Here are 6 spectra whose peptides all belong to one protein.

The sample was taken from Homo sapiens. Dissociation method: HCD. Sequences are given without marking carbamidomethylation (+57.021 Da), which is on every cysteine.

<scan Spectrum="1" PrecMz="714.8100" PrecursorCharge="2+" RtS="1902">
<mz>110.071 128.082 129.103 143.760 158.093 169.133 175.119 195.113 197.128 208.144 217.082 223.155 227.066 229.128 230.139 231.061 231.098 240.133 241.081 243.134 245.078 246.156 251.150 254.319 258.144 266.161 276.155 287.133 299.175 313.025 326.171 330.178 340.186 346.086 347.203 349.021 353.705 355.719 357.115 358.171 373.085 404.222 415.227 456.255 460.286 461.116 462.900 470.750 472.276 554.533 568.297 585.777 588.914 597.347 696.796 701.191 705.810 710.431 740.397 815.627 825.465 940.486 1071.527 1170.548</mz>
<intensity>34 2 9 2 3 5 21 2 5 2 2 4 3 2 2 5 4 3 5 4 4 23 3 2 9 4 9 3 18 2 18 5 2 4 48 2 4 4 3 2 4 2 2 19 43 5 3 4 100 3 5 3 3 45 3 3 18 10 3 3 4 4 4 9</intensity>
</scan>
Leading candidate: EEDDDDIHITAR (confidence 90%)
Annotated peaks: H immonium at 110.071, y1-17 at 158.093, y1 at 175.119, int ED-28 at 217.082, int IH-28 at 223.155, int ED-18 at 227.066, y2-17 at 229.128, int DD at 231.061, a2 at 231.098, b2-18 at 241.081, int ED at 245.078, y2 at 246.156, int IH at 251.150, y3-17 at 330.178, int DDD at 346.086, y3 at 347.203, y6^2+ at 355.719, y7-18^2+ at 404.222, y4 at 460.286, int DDDD at 461.116, y8^2+ at 470.750, y10^2+ at 585.777, y5 at 597.347, b6-18 at 701.191, precursor-18^2+ at 705.810, y6 at 710.431, y7 at 825.465, y8 at 940.486, y10 at 1170.548

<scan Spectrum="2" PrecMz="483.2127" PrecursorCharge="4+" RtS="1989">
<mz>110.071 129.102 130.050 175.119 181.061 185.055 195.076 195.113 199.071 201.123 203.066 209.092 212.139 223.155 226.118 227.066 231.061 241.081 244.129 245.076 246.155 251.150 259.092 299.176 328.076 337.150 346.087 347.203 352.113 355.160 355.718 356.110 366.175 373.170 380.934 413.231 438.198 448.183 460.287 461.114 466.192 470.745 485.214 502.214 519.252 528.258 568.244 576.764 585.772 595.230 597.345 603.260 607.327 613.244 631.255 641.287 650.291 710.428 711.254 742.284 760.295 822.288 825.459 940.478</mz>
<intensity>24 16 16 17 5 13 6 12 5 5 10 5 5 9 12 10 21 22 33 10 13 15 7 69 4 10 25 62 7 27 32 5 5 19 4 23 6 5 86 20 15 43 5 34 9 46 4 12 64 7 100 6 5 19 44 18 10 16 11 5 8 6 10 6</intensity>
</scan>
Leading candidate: KDEEEEDDDDIHITAR (confidence 99%)
Annotated peaks: H immonium at 110.071, y1 at 175.119, int DD-28 at 203.066, int IH-28 at 223.155, b2-18 at 226.118, int DE-18 at 227.066, int DD at 231.061, int EE-18 at 241.081, b2 at 244.129, int DE at 245.076, y2 at 246.155, int IH at 251.150, int EE at 259.092, y5^2+ at 299.176, int DDD at 346.087, y3 at 347.203, b3-18 at 355.160, y6^2+ at 355.718, int DIH at 366.175, b3 at 373.170, y7^2+ at 413.231, y4 at 460.287, int DDDD at 461.114, y8^2+ at 470.745, b4 at 502.214, y9-18^2+ at 519.252, y9^2+ at 528.258, y10-18^2+ at 576.764, y10^2+ at 585.772, y5 at 597.345, a5 at 603.260, b5-18 at 613.244, b5 at 631.255, y11-18^2+ at 641.287, y11^2+ at 650.291, y6 at 710.428, b6-18 at 742.284, b6 at 760.295, y7 at 825.459, y8 at 940.478

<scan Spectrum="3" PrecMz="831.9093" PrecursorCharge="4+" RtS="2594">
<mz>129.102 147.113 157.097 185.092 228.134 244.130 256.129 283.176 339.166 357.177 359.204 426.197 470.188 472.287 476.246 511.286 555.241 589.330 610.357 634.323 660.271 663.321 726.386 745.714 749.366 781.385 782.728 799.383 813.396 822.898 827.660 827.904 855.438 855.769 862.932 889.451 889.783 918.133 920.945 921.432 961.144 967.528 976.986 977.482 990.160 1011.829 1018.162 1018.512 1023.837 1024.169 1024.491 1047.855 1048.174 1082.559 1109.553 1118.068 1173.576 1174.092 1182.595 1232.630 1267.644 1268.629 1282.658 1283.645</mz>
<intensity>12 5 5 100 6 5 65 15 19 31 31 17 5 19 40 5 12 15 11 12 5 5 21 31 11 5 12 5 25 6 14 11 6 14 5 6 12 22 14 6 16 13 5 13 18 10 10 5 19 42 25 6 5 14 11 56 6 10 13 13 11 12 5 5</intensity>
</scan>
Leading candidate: [Acetyl]-AAATSESTTVEPGKLDVGATEGQDLQHISNQK (confidence 99%)
Annotated peaks: y1-18 at 129.102, y1 at 147.113, a2 at 157.097, b2 at 185.092, a3 at 228.134, int AAT at 244.130, b3 at 256.129, int PGK at 283.176, b4-18 at 339.166, b4 at 357.177, b5-18 at 426.197, y4 at 476.246, int PGKLD at 511.286, b6-18 at 555.241, y5 at 589.330, int PGKLDV at 610.357, y11^2+ at 634.323, y6 at 726.386, y21^3+ at 745.714, y13^2+ at 749.366, y15^2+ at 813.396, precursor-17^4+ at 827.660, precursor-17^4+ 13C at 827.904, y24^3+ at 855.438, y24^3+ 13C at 855.769, y16^2+ at 862.932, y26^3+ at 918.133, y27^3+ at 961.144, y8 at 967.528, y18^2+ at 976.986, y28^3+ at 990.160, y29^3+ at 1023.837, y29^3+ 13C at 1024.169, y9 at 1082.559, y21-17^2+ at 1109.553, y21^2+ at 1118.068, y22-18^2+ at 1173.576, y22-17^2+ at 1174.092, y22^2+ at 1182.595, y11 at 1267.644, y24^2+ at 1282.658

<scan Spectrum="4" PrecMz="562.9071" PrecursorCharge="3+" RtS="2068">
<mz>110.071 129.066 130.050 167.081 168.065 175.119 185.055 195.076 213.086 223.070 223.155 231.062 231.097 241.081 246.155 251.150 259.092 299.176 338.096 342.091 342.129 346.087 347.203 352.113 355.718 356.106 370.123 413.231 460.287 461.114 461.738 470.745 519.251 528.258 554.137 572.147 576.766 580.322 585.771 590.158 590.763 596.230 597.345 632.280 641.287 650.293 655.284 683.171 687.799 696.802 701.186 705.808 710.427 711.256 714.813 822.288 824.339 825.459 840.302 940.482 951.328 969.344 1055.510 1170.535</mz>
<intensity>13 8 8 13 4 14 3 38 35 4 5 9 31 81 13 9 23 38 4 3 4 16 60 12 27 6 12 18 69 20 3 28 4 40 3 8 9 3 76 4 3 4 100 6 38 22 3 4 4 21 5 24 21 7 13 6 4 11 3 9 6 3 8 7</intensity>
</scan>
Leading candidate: EEEEDDDDIHITAR (confidence 99%)
Annotated peaks: H immonium at 110.071, y1 at 175.119, int IH-28 at 223.155, int DD at 231.062, a2 at 231.097, b2-18 at 241.081, y2 at 246.155, int IH at 251.150, b2 at 259.092, y5^2+ at 299.176, int DDD at 346.087, y3 at 347.203, y6^2+ at 355.718, b3-18 at 370.123, y7^2+ at 413.231, y4 at 460.287, int DDDD at 461.114, y8-18^2+ at 461.738, y8^2+ at 470.745, y9-18^2+ at 519.251, y9^2+ at 528.258, y10-18^2+ at 576.766, y5-17 at 580.322, y10^2+ at 585.771, y5 at 597.345, y11-18^2+ at 641.287, y11^2+ at 650.293, y12-18^2+ at 705.808, y6 at 710.427, y12^2+ at 714.813, y7 at 825.459, y8 at 940.482, y9 at 1055.510, y10 at 1170.535

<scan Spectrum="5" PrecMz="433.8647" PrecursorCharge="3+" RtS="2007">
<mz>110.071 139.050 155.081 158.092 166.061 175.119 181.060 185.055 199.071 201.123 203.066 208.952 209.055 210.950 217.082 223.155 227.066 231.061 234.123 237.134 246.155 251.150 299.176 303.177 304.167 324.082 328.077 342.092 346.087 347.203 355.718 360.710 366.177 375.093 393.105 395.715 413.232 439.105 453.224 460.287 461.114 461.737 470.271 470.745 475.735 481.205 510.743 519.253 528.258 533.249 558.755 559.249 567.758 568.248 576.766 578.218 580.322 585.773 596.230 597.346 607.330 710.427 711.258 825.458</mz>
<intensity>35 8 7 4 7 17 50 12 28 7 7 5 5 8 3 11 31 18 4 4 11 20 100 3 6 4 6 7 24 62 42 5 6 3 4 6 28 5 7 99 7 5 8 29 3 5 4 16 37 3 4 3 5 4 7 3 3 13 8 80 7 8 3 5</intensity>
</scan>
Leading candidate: EDDDDIHITAR (confidence 99%)
Annotated peaks: H immonium at 110.071, y1-17 at 158.092, y1 at 175.119, int DD-28 at 203.066, a2 at 217.082, int IH-28 at 223.155, b2-18 at 227.066, int DD at 231.061, y2 at 246.155, int IH at 251.150, y5^2+ at 299.176, b3-18 at 342.092, int DDD at 346.087, y3 at 347.203, y6^2+ at 355.718, int DIH at 366.177, y7^2+ at 413.232, y4 at 460.287, int DDDD at 461.114, y8-18^2+ at 461.737, y8^2+ at 470.745, int DDIH at 481.205, y9-18^2+ at 519.253, y9^2+ at 528.258, y10-18^2+ at 576.766, y5-17 at 580.322, y10^2+ at 585.773, y5 at 597.346, y6 at 710.427, y7 at 825.458

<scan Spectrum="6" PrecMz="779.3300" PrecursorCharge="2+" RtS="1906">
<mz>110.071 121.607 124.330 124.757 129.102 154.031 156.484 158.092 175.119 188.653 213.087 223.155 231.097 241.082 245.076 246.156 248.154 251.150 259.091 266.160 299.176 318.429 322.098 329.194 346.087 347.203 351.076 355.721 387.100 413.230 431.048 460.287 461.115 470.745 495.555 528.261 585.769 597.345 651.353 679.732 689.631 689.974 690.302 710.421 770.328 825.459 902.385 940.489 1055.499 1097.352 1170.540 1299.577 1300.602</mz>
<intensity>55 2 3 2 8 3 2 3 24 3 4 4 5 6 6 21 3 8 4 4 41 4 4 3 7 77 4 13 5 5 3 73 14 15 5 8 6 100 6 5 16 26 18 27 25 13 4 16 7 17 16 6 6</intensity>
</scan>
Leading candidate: EEEDDDDIHITAR (confidence 90%)
Annotated peaks: H immonium at 110.071, y1-17 at 158.092, y1 at 175.119, int IH-28 at 223.155, a2 at 231.097, b2-18 at 241.082, int ED at 245.076, y2 at 246.156, int IH at 251.150, b2 at 259.091, y3-18 at 329.194, int DDD at 346.087, y3 at 347.203, y6^2+ at 355.721, y7^2+ at 413.230, y4 at 460.287, int DDDD at 461.115, y8^2+ at 470.745, y9^2+ at 528.261, y10^2+ at 585.769, y5 at 597.345, y6 at 710.421, precursor-18^2+ at 770.328, y7 at 825.459, y8 at 940.489, y9 at 1055.499, y10 at 1170.540, y11 at 1299.577

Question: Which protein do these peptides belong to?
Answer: Aspartate-rich protein 1 (DRICH1, Q6PGQ1).

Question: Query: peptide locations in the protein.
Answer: AAATSESTTVEPGKLDVGATEGQDLQHISNQK (35-66), KDEEEEDDDDIHITAR (196-211), EEEEDDDDIHITAR (198-211), EEEDDDDIHITAR (199-211), EEDDDDIHITAR (200-211), EDDDDIHITAR (201-211).

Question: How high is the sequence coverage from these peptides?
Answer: Covered: 48 of 229 residues = 21%.